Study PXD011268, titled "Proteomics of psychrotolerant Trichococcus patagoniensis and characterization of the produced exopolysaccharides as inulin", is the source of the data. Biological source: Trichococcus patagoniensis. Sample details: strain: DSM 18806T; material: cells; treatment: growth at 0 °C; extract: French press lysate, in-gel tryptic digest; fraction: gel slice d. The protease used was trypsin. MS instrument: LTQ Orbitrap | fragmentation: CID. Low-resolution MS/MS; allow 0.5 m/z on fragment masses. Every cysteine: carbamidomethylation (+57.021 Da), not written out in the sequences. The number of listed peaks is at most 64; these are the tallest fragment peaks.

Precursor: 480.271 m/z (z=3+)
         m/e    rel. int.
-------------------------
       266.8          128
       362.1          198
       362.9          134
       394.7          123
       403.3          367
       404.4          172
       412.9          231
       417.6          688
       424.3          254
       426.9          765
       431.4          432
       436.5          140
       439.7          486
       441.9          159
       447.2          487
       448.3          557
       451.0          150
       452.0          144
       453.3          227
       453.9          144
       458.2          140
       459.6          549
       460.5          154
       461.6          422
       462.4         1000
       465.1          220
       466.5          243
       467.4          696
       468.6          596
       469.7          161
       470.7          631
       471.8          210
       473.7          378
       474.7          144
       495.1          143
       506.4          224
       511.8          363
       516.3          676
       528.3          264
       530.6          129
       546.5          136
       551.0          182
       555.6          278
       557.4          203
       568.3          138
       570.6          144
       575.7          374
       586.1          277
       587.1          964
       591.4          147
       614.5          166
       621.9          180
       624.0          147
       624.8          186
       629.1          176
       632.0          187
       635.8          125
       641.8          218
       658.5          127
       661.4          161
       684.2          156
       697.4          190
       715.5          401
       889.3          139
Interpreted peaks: 516.3: y4, 362.9: y6(2+) +HA, 441.9: y8(2+) +GT, 506.4: y9(2+) +Q(deam), 557.4: b5, 614.5: b6 +G, 715.5: b7 +T, 426.9: b8(2+) +H, 462.4: b9(2+) +A, 511.8: b10(2+) +V
Call: ASLRQ(deam)GTHAVKNR - 98%
Modifications: deamidation on Q5
Formula: C59H103N23O19
Cleavages seen: 7 of 12
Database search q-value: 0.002
Taxon: Trichococcus patagoniensis
Order not fixed by the main ion series: A1-R4, K11-R13